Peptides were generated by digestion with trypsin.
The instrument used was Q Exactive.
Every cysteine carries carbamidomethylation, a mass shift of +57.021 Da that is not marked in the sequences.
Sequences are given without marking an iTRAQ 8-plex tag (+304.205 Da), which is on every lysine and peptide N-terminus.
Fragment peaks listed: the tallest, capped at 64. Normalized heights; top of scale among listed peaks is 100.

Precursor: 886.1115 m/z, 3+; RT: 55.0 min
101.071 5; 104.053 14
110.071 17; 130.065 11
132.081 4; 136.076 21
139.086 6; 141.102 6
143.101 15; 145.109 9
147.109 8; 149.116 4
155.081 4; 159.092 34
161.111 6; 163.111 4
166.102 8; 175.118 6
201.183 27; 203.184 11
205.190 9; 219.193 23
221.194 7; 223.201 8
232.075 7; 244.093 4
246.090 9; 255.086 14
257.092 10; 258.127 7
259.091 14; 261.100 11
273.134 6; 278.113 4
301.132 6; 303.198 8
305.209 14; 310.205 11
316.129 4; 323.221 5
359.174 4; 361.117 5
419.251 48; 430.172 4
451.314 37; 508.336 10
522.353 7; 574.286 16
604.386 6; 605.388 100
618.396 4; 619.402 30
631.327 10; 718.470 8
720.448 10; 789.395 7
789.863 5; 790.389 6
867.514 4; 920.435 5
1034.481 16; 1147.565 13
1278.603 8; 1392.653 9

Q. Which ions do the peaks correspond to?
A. 451.314 y1, 508.336 y2, 605.388 y3, 303.198 y3^2, 718.470 y4, 419.251 b1, 631.327 b3, 789.395 b5, 920.435 b6, 1034.481 b7, 1147.565 b8, 1278.603 b9, 1392.653 b10, 155.081 PG internal, 232.075 CA internal, 246.090 MN internal, 316.129 WE internal, 359.174 MNL internal, 361.117 ECA internal, 104.053 immonium M, 159.092 immonium W, 305.209 intact tag

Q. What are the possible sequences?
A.
1. NPDGTMNLMNWECAIPGK, near certain

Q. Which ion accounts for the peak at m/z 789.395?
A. m/z 789.395 is b5: the first 5 residues (NPDGT), charge 1+.

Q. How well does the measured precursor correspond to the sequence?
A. Calculation gives m/z 886.1096, hence an error of +2.2 ppm.

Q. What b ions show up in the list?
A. b1, b3, b5, b6, b7, b8, b9 and b10.